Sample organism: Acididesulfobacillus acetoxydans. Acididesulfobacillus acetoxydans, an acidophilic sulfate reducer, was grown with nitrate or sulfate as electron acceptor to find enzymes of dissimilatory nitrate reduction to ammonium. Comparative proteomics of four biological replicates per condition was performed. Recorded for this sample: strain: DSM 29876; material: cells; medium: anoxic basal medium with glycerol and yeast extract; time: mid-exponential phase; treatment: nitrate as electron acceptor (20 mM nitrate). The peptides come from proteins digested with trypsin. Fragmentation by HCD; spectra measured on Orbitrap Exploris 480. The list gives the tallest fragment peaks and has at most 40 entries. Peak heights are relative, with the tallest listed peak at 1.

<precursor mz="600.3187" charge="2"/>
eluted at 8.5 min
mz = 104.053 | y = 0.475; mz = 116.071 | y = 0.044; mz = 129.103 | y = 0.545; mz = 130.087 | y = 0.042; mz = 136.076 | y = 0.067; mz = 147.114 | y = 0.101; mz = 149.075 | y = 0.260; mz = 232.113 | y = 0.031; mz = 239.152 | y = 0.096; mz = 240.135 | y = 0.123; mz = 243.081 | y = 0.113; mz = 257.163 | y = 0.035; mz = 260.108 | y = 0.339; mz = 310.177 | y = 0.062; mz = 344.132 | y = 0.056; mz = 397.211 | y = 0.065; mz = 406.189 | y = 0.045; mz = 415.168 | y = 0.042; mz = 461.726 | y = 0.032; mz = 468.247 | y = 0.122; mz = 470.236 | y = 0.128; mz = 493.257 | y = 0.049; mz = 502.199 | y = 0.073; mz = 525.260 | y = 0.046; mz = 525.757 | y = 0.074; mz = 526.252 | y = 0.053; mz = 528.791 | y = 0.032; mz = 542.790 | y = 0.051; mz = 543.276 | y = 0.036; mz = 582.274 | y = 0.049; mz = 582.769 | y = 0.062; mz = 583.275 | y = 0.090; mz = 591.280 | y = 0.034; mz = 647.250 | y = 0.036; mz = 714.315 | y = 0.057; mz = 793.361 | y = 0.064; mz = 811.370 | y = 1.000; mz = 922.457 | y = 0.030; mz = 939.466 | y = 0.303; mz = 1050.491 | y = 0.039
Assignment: LAEREEKEVP, tentative, 60% or anything else, tentative, 40%
Measured neutral mass: 1198.623 Da
Ions assigned: y1 (116.071) | b8 2+ (493.257) | b9 2+ (542.790)
Probable second peptide in the scan: MQKPMDASYK/2 at m/z 599.79, with y1 (147.114) | b2 (260.108) | y2 (310.177) | y3 (397.211) | y4 (468.247) | y5 (583.275) | y6 (714.315) | y7 (811.370) | y8 (939.466)